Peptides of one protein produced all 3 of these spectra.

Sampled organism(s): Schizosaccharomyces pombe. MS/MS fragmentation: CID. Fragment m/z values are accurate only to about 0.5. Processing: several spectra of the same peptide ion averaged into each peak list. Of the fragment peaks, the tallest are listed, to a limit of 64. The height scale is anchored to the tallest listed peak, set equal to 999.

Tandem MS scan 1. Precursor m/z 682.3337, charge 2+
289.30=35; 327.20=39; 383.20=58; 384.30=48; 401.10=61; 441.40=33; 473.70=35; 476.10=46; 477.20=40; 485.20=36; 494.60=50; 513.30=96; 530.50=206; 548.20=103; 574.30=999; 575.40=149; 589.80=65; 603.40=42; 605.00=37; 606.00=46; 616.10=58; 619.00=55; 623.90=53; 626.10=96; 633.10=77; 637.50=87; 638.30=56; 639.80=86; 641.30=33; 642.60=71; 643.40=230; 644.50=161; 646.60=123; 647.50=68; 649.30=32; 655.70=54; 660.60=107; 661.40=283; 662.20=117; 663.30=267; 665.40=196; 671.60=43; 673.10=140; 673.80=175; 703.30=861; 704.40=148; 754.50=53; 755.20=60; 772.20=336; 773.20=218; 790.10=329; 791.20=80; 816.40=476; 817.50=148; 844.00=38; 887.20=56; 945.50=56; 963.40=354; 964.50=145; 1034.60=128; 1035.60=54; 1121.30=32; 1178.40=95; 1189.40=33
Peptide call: GQGSAFIEPSTNR (99%)
What each peak is: 477.20 -> y4 | 574.30 -> y5 | 703.30 -> y6 | 816.40 -> y7 | 963.40 -> y8 | 1034.60 -> y9 | 589.80 -> y11(2+) | 401.10 -> b5 | 548.20 -> b6 | 661.40 -> b7 | 1189.40 -> b12 | 945.50 -> y8-H2O | 383.20 -> b5-H2O | 575.40 -> y5 isotope | 704.40 -> y6 isotope | 817.50 -> y7 isotope | 964.50 -> y8 isotope | 1035.60 -> y9 isotope

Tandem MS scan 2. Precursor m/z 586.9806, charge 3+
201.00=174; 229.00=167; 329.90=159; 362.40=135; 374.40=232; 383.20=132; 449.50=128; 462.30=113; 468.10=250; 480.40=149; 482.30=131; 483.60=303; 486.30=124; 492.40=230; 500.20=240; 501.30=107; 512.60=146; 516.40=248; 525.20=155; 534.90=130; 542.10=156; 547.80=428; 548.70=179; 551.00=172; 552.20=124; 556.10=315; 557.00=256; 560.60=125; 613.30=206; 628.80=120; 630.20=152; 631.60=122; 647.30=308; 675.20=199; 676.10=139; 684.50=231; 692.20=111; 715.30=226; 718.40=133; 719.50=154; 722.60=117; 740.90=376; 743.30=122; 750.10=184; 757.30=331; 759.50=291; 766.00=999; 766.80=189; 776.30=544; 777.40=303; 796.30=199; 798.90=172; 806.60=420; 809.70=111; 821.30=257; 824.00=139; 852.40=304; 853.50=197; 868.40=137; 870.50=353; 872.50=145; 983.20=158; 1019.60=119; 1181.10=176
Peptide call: DLTVALQEIESWINK (99%)
What each peak is: 647.30 -> y5 | 776.30 -> y6 | 715.30 -> y12(2+) | 766.00 -> y13(2+) | 229.00 -> b2 | 500.20 -> b5 | 613.30 -> b6 | 870.50 -> b8 | 492.40 -> b9(2+) | 750.10 -> b13(2+) | 806.60 -> b14(2+) | 482.30 -> b5-H2O | 362.40 -> b7-H2O(2+) | 852.40 -> b8-H2O | 547.80 -> b10-H2O(2+) | 684.50 -> b12-H2O(2+) | 740.90 -> b13-H2O(2+) | 201.00 -> a2 | 630.20 -> y10(2+) or y5-NH3 | 501.30 -> b5 isotope | 777.40 -> y6 isotope | 853.50 -> b8-H2O isotope

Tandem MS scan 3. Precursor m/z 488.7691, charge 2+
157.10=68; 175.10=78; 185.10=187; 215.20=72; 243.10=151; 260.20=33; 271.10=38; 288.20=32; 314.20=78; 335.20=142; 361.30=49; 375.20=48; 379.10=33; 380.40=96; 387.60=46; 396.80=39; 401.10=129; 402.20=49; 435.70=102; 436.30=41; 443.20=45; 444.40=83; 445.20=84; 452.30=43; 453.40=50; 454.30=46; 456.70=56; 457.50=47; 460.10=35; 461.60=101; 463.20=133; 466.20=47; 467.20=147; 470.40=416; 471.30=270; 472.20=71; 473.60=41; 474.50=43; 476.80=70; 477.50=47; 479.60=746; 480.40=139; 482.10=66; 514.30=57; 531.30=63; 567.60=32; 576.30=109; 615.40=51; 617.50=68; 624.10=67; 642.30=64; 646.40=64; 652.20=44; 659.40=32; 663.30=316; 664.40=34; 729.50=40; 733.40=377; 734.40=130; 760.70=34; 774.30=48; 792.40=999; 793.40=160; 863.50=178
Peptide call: IAESLQSTK (99%)
What each peak is: 335.20 -> y3 | 463.20 -> y4 | 576.30 -> y5 | 663.30 -> y6 | 792.40 -> y7 | 863.50 -> y8 | 185.10 -> b2 | 314.20 -> b3 | 401.10 -> b4 | 514.30 -> b5 | 642.30 -> b6 | 729.50 -> b7 | 445.20 -> y4-H2O | 646.40 -> y6-NH3 | 774.30 -> y7-H2O | 157.10 -> a2 | 479.60 -> prec-H2O(2+) | 402.20 -> b4 isotope | 664.40 -> y6 isotope | 793.40 -> y7 isotope

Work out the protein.
Uncharacterized protein C30D11.14c (SPAC30D11.14c, Q09911).

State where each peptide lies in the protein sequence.
IAESLQSTK (99-107), DLTVALQEIESWINK (229-243), GQGSAFIEPSTNR (332-344).

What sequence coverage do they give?
7% (37 of 534 residues).